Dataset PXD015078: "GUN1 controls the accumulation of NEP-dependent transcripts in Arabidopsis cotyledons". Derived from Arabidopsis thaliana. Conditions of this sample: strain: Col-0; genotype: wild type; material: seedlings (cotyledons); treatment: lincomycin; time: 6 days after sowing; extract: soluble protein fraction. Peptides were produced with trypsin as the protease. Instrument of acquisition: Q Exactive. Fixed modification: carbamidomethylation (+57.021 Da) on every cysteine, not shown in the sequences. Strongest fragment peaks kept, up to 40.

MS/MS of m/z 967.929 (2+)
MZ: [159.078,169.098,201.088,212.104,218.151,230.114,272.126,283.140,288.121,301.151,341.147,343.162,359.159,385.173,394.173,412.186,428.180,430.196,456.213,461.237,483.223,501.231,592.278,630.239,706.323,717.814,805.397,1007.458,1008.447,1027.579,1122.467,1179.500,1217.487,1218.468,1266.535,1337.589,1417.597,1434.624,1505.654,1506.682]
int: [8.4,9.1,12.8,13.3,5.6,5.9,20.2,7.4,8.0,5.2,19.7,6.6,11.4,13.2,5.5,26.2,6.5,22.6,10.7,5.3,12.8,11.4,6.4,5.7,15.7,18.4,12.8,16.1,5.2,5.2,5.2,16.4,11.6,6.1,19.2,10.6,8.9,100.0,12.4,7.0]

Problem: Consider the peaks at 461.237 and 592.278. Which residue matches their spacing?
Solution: The gap equals 131.041 and corresponds to methionine (M), which has a residue mass of 131.040.

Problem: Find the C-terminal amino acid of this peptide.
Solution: K, that is, lysine.

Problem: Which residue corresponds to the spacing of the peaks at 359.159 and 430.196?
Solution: The gap comes to 71.037. The residue that fits is alanine (A), residue mass 71.037.

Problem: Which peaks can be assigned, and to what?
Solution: 218.151 -> y_2, 461.237 -> y_4, 592.278 -> y_5, 706.323 -> y_6, 805.397 -> y_7, 1007.458 -> y_9, 1122.467 -> y_10, 1179.500 -> y_11, 1266.535 -> y_12, 1337.589 -> y_13, 1434.624 -> y_14, 717.814 -> y_14^2, 1505.654 -> y_15, 159.078 -> b_2, 230.114 -> b_3, 359.159 -> b_4, 430.196 -> b_5, 501.231 -> b_6, 1417.597 -> y_14-NH3, 212.104 -> b_3-H2O, 341.147 -> b_4-H2O, 412.186 -> b_5-H2O, 483.223 -> b_6-H2O, 169.098 -> int(AP), 201.088 -> int(AE), 272.126 -> int(AEA), 288.121 -> int(SAE), 343.162 -> int(AEAA), 428.180 -> int(PASGD)

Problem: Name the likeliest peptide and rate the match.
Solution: ASAEAAPASGDSDVNMQDAK - 0.99

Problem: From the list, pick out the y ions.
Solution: y2, y4, y5, y6, y7, y9, y10, y11, y12, y13, y14 and y15.

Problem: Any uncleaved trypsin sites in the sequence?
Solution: It has none.

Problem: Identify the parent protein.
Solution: Heat shock 70 kDa protein 15 (HSP70-15, F4HQD4), residues 525 to 544 (other genes whose proteins hold it: 4).

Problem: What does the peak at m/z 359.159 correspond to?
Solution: Ion: b_4. m/z: 359.159. Corresponds to the first 4 residues (ASAE), charge 1+.